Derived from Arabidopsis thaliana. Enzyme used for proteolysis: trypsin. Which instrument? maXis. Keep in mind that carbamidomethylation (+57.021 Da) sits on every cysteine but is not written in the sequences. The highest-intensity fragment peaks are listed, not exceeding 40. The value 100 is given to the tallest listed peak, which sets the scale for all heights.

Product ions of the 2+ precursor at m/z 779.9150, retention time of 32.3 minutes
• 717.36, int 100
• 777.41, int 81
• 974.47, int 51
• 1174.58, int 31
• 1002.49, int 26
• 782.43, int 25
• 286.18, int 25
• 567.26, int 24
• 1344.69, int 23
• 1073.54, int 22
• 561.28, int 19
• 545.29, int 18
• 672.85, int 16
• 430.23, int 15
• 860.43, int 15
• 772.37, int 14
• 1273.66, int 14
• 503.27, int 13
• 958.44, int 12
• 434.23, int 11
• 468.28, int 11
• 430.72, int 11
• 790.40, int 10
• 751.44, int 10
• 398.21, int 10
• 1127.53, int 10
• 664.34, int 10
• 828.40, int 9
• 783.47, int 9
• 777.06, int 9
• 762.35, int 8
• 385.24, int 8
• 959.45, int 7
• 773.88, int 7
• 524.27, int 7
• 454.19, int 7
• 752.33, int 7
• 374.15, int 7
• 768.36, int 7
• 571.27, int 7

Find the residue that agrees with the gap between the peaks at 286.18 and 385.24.
That is a gap of 99.06, so it matches valine (V) (residue mass 99.07).

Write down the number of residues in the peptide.
The peptide is 14 residues long.

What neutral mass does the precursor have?
1557.815 Da, obtained as 2 × (m/z − 1.00728).

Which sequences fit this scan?
  TIAVTVNGEIYNHK (prob. 99%)

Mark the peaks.
286.18 is b3, 385.24 is b4, 398.21 is y3, 430.72 is y7(2+), 468.28 is b5-H2O, 561.28 is y4, 664.34 is y12-NH3(2+), 672.85 is y12(2+), 860.43 is y7, 974.47 is y8, 1073.54 is y9, 1174.58 is y10, 1273.66 is y11, 1344.69 is y12

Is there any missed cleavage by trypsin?
Missed sites: 0.

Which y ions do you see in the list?
y3, y4, y7, y8, y9, y10, y11 and y12.

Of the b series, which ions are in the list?
b3 and b4.